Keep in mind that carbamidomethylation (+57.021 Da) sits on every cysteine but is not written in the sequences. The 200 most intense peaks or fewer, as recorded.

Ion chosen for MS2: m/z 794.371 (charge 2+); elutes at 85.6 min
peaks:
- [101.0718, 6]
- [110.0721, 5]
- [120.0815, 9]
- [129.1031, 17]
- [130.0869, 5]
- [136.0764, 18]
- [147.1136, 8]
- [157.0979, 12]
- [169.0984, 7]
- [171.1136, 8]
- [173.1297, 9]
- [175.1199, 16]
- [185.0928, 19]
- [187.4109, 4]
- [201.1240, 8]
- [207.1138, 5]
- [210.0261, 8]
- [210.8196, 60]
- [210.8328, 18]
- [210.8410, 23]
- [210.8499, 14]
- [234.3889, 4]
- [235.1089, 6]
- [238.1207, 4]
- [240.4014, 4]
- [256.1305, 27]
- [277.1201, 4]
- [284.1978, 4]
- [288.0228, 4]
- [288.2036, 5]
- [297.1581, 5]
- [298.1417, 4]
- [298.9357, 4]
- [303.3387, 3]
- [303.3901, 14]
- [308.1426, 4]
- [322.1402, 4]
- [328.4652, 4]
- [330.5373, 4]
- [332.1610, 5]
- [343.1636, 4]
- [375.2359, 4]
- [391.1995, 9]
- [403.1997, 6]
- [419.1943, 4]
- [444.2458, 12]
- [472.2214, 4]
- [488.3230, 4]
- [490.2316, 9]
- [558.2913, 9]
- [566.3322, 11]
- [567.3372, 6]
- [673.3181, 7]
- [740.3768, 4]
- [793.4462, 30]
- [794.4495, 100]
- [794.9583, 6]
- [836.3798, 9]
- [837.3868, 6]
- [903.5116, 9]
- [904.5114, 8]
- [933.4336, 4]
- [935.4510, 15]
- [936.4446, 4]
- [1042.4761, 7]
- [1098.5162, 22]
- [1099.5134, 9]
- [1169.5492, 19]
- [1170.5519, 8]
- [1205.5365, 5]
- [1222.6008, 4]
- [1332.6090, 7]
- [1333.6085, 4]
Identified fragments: [(256.1305, "b3"), (1098.5162, "y9"), (185.0928, "b2"), (1169.5492, "y10"), (136.0764, "imm Y"), (129.1031, "y1-H2O"), (935.4510, "y8"), (157.0979, "a2"), (444.2458, "y4"), (1099.5134, "y9 M+1"), (558.2913, "y5"), (490.2316, "b5"), (836.3798, "y7"), (391.1995, "a4"), (1170.5519, "y10 M+1"), (147.1136, "y1"), (673.3181, "y6"), (1332.6090, "y11"), (837.3868, "y7 M+1"), (403.1997, "int PAYA"), (332.1610, "int PAY"), (130.0869, "y1-NH3"), (1333.6085, "y11 M+1"), (238.1207, "b3-H2O"), (298.1417, "int PAE"), (419.1943, "b4"), (472.2214, "b5-H2O")]
Ranked matches: {"SPAYAYVYDNPAEK": "99%"}
Mods: none; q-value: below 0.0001; Neutral mass: 1586.727 Da

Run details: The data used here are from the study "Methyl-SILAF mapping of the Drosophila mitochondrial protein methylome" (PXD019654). Sample source (organism): Drosophila melanogaster. The proteins were cleaved with trypsin. MS/MS fragmentation: HCD.